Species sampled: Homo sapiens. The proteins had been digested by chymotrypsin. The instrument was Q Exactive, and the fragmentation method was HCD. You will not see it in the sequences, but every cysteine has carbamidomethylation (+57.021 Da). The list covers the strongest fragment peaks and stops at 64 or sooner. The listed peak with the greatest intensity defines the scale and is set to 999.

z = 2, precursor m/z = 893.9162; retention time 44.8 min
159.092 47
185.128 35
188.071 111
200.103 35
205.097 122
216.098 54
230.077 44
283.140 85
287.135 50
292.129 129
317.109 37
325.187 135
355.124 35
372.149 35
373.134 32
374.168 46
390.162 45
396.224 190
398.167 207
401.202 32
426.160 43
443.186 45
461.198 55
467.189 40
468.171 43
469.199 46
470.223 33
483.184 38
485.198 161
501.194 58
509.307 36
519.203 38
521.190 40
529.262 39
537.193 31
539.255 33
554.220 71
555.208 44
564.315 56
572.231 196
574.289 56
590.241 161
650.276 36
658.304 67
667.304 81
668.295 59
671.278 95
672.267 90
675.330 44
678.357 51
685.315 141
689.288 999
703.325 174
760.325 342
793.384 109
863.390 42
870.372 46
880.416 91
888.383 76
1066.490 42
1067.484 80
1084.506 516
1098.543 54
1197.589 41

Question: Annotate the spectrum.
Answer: 205.10: y1, 292.13: y2, 689.29: y6, 760.33: y7, 888.38: y8, 1084.51: y10, 1197.59: y11, 519.20: b5, 590.24: b6, 703.33: b7, 1098.54: b11, 671.28: y6-H2O, 672.27: y6-NH3, 870.37: y8-H2O, 1066.49: y10-H2O, 1067.48: y10-NH3, 373.13: b4-H2O, 501.19: b5-H2O, 572.23: b6-H2O, 685.32: b7-H2O, 675.33: a7, 185.13: internal-AL, 200.10: internal-QA, 216.10: internal-SQ, 230.08: internal-ND, 283.14: internal-PAN, 287.14: internal-SQA, 317.11: internal-NDS, 325.19: internal-PVQ, 374.17: internal-SSQA, 390.16: internal-SSSQ, 396.22: internal-PVQA, 398.17: internal-PAND, 485.20: internal-PANDS, 564.32: internal-PVQAPA, 159.09: imm. W

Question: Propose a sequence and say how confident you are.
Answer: {"ESSSQALPVQAPANDSW": 0.99}

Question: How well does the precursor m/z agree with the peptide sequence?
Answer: Theory gives m/z 893.9158; the error is then +0.5 ppm.